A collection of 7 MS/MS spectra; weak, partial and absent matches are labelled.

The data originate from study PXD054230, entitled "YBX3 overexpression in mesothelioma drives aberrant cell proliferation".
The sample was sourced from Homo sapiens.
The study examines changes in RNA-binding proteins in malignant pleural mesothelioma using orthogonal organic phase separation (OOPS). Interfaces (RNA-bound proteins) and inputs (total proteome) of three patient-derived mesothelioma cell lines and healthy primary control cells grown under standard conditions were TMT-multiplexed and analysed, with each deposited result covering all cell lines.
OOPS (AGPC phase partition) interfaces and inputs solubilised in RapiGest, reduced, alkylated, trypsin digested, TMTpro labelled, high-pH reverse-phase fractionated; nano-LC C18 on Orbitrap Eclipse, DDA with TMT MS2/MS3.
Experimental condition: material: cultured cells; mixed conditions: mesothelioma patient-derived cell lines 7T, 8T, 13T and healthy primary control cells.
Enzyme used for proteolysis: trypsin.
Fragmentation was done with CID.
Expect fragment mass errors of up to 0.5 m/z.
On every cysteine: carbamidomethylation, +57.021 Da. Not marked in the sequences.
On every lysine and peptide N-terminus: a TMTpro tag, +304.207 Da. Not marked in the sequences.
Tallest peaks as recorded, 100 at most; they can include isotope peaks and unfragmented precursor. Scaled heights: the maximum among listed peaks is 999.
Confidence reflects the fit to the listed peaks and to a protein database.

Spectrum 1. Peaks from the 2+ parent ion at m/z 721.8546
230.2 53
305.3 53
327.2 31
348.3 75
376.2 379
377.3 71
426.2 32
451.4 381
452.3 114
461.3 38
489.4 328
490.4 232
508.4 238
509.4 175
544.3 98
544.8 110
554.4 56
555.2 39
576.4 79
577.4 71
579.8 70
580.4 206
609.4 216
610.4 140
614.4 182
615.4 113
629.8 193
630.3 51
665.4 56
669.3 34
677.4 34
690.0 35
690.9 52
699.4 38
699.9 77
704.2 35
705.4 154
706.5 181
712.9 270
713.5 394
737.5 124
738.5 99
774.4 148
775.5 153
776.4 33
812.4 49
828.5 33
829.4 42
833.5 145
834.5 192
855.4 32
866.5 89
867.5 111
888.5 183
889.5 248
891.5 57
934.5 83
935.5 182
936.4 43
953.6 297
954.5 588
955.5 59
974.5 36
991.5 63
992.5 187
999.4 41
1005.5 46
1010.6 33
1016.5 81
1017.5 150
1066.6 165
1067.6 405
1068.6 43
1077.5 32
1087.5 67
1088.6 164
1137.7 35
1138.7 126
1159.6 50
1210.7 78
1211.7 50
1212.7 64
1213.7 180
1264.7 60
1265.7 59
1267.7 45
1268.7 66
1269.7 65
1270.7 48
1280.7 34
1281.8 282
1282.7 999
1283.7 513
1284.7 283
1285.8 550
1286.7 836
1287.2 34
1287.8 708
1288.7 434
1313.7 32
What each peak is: no ion series assigned
Call: unknown
Neutral mass: 1441.695 Da

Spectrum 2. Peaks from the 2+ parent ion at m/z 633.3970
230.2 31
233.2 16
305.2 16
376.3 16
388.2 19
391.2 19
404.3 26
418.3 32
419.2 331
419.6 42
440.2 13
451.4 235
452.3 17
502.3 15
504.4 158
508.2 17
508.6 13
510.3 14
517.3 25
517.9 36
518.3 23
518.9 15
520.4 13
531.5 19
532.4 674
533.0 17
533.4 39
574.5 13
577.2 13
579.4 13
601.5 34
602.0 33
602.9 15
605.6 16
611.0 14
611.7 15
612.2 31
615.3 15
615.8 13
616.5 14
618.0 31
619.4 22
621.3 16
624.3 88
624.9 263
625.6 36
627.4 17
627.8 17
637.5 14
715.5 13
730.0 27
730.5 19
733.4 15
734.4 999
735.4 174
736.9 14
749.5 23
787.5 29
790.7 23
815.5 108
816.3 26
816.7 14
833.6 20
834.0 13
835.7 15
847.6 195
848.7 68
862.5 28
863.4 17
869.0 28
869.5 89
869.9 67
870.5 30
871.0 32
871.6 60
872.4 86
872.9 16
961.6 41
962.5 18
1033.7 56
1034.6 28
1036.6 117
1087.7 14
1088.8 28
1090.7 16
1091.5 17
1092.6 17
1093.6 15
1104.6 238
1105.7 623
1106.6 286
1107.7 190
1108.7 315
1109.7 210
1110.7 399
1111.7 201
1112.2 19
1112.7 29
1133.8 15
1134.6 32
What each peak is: no ion series assigned
Call: not identified
Neutral mass: 1264.779 Da

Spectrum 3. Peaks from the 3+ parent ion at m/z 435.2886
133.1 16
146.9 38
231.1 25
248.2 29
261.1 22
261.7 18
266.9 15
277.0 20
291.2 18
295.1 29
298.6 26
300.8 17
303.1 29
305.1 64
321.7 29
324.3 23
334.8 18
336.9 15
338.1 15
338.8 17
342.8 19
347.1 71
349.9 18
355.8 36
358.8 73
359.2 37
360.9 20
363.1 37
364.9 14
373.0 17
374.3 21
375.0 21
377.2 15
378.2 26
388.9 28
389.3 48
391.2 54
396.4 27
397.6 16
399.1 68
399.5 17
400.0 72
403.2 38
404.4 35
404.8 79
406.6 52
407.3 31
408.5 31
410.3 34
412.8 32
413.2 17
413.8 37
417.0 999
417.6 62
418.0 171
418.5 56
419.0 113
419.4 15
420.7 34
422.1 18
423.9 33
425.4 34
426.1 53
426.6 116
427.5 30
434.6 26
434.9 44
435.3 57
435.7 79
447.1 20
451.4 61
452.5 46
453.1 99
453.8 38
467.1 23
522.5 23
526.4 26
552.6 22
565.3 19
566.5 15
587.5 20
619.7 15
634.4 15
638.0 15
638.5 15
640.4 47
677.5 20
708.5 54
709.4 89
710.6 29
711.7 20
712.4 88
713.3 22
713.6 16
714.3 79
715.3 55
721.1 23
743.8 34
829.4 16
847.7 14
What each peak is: no ion series assigned
Call: none found
Neutral mass: 1302.844 Da

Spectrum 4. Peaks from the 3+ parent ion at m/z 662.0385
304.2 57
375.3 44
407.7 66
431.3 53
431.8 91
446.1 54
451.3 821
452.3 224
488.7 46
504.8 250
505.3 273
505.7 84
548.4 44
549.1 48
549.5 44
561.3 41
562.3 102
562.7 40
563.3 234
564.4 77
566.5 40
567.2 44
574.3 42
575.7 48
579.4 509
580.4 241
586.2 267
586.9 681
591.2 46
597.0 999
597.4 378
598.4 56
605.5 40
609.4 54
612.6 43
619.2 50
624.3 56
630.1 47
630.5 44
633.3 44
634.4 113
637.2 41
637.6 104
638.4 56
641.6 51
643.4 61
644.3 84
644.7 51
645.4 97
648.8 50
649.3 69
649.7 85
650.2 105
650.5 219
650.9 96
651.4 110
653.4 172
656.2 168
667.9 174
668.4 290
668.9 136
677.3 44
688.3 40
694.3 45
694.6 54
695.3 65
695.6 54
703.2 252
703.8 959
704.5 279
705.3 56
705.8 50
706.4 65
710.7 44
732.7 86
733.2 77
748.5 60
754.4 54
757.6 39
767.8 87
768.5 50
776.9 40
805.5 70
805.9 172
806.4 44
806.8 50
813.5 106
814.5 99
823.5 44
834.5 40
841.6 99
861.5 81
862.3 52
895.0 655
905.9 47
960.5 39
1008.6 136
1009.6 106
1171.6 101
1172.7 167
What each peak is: no ion series assigned
Call: unknown
Neutral mass: 1983.094 Da

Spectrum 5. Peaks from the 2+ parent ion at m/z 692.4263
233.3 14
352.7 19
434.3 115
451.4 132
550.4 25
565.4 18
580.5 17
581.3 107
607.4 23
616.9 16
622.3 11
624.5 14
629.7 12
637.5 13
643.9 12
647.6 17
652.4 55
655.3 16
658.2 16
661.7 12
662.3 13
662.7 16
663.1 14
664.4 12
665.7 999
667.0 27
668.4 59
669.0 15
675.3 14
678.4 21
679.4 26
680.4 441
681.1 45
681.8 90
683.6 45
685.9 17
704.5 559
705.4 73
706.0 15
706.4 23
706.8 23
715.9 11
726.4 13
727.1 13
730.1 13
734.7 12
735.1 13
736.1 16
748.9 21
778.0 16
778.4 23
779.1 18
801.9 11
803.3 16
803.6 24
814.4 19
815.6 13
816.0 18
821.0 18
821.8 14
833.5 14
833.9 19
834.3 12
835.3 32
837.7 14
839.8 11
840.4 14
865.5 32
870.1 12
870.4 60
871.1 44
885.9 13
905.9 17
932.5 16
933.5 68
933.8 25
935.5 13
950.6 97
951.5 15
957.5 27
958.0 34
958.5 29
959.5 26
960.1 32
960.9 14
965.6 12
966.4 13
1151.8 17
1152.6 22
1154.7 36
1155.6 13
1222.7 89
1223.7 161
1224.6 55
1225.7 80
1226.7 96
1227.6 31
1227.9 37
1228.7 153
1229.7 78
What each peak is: 434.3 -> b1, 451.4 -> y1, 550.4 -> y2, 581.3 -> b2, 607.4 -> y3, 652.4 -> a3, 680.4 -> b3, 683.6 -> prec-H2O 2+, 704.5 -> y4, 705.4 -> y4 isotope, 803.6 -> y5, 933.5 -> b6, 950.6 -> y6, 951.5 -> y6 isotope
Call: EFVPGVK (confidence 0.85) / another sequence or form (confidence 0.15)
PTMs: only the fixed ones
Molecular formula: C53[13C]14H108N10[15N]4O16
Bond coverage: 6 of 6
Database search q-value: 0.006
Neutral mass: 1382.838 Da

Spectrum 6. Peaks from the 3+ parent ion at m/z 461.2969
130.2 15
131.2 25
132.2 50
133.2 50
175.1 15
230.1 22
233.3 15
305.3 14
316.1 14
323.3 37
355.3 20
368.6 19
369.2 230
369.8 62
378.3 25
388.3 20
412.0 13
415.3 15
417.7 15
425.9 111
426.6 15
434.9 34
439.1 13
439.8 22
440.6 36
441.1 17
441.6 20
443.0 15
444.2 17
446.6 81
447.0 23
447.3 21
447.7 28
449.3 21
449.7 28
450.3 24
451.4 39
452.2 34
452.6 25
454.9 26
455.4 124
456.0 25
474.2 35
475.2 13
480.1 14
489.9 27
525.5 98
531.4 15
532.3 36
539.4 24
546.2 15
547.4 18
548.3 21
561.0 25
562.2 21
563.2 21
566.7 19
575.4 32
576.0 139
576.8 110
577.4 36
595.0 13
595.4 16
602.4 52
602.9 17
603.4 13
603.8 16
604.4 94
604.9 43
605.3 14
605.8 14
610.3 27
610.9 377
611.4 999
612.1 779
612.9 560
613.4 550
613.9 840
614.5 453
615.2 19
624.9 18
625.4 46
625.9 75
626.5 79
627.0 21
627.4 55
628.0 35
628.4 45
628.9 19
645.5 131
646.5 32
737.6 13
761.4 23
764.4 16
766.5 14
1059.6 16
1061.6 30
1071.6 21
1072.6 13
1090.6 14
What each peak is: 323.3 -> y7 2+, 369.2 -> b1 2+, 425.9 -> b2 2+, 455.4 -> prec-H2O 3+, 489.9 -> b4 2+, 525.5 -> b5 2+, 532.3 -> y6, 576.0 -> b6 2+, 604.4 -> b7 2+, 645.5 -> y7, 646.5 -> y7 isotope
Call: KLAGATGR (confidence 0.70) / another sequence or form (confidence 0.30)
Neutral mass: 1380.869 Da

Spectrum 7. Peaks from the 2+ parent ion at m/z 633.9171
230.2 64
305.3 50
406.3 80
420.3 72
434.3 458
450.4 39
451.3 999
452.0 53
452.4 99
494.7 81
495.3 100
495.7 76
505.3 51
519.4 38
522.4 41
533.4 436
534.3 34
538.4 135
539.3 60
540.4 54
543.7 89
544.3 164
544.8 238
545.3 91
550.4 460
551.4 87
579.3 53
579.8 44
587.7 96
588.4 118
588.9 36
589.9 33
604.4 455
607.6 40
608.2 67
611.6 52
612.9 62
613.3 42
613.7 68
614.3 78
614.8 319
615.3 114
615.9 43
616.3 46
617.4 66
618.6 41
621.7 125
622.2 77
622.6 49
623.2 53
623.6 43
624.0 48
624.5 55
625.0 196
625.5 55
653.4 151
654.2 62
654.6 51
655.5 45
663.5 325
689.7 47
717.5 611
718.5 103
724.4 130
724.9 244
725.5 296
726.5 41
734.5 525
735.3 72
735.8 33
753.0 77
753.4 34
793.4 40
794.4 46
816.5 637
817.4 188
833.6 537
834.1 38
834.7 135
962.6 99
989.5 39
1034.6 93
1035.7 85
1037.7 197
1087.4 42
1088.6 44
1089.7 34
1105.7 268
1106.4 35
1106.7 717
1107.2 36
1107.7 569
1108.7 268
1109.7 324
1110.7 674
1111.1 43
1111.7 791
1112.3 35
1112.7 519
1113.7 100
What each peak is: no ion series assigned
Call: none found
Neutral mass: 1265.820 Da